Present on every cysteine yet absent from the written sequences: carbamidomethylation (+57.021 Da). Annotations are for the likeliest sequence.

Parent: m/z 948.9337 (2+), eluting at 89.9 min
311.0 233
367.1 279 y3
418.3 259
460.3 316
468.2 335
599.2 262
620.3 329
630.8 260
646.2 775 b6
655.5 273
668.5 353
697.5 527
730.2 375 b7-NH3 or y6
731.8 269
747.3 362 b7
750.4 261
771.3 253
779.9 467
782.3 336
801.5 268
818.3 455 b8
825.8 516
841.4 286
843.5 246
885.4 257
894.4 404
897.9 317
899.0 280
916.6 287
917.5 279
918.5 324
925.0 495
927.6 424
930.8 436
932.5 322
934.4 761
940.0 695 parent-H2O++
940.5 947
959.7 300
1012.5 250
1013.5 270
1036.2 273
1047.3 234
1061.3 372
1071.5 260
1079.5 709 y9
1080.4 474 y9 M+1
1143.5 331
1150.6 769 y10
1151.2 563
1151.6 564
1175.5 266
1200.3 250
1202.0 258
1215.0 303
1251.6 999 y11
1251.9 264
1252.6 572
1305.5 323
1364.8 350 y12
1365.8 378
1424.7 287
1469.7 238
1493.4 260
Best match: M[Oxidation]DAAQLTAEGYYSIYGK, high, 90%
Mods: oxidation on M1
Formula: C84H125N19O29S
Observed mass: 1895.853 Da
Residues whose order the peaks leave open: M1-Q5, E9-I14, Y15-K17

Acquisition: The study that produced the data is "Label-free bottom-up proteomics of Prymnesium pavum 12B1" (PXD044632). Sampled organism(s): Prymnesium parvum. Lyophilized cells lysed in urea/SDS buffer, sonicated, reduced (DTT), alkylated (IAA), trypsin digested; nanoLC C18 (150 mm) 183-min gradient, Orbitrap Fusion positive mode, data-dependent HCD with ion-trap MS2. Sample details: strain: 12B1; material: lyophilized cell pellet; extract: tryptic peptides (urea/SDS lysate). The digesting enzyme was trypsin. These are CID spectra acquired on Orbitrap Fusion. MS2 resolution: low (0.5 m/z tolerance).